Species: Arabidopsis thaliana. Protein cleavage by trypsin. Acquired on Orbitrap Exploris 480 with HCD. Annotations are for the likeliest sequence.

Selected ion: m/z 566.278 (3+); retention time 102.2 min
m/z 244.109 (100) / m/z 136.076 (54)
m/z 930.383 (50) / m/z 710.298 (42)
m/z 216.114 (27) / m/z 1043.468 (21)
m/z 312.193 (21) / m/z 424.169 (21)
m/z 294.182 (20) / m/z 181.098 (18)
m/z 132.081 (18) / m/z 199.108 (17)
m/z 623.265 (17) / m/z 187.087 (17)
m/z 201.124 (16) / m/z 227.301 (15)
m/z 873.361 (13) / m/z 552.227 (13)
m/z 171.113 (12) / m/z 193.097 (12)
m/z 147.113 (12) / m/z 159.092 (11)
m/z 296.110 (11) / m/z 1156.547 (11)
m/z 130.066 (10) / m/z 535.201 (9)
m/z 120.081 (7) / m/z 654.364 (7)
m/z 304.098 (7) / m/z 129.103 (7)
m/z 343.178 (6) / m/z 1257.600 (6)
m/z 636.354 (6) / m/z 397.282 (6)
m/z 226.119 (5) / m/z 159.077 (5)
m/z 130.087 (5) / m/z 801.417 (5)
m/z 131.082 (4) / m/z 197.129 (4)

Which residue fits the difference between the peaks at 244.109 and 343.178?
Spacing 99.069 -> valine (V), residue mass 99.068.

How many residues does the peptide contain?
Residue count: 16.

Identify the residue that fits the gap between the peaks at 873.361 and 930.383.
The spacing of 57.022 matches glycine (G), whose residue mass is 57.021.

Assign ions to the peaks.
- 147.113: y(1) +K
- 296.110: y(2) +C[+45.9877]
- 424.169: y(4) +GA
- 552.227: y(5) +Q
- 623.265: y(6) +A
- 710.298: y(7) +S
- 873.361: y(8) +Y
- 930.383: y(9) +G
- 1043.468: y(10) +L
- 1156.547: y(11) +L
- 1257.600: y(12) +T
- 244.109: b(2) +GW
- 343.178: b(3) +V
- 654.364: b(6) +PTL
- 129.103: y(1)-H2O
- 130.087: y(1)-NH3
- 535.201: y(5)-NH3
- 636.354: b(6)-H2O
- 216.114: a(2)
- 131.082: int. SA-CO
- 159.077: int. SA
- 171.113: int. LG
- 181.098: int. PT-H2O
- 197.129: int. VP
- 199.108: int. PT
- 294.182: int. PTL-H2O
- 312.193: int. PTL
- 136.076: immonium Y
- 159.092: immonium W

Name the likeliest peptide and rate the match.
GWVPTLLGYSAQGAC[+45.9877]K (99%)

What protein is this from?
Mitochondrial phosphate carrier protein 3, mitochondrial (MPT3, Q9FMU6), residues 135 to 150.

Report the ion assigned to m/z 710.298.
What appears at m/z 710.298 is y(7), namely the last 7 residues (SAQGACK), charge 1+.

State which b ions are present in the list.
b2, b3 and b6.